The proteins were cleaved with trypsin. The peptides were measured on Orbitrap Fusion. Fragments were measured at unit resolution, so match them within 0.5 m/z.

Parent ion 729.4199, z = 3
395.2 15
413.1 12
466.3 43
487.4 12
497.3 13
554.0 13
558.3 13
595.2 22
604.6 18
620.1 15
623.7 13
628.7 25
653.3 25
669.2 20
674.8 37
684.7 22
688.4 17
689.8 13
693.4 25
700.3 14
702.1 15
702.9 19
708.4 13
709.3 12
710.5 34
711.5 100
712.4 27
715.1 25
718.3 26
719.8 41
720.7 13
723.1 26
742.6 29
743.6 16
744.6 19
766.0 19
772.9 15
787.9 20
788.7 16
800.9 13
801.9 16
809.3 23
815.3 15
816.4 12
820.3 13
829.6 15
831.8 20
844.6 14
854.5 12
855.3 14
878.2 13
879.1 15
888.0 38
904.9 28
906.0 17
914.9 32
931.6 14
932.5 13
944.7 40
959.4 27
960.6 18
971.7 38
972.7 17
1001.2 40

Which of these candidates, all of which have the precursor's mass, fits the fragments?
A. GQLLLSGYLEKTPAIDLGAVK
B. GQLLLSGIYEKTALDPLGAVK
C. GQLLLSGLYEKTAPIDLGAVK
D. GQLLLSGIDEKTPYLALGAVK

It is D, GQLLLSGIDEKTPYLALGAVK. Matched b and y ions per candidate: 8 for A, 10 for B, 9 for C and 13 for D.

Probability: 99%
Peak identities: 466.3 is y_9(2+); 487.4 is y_5; 558.3 is y_6; 628.7 is b_12(2+); 702.9 is y_13(2+); 710.5 is y_20(3+); 787.9 is y_15(2+); 831.8 is y_16(2+); 888.0 is y_17(2+); 931.6 is y_9; 944.7 is y_18(2+); 1001.2 is y_19(2+)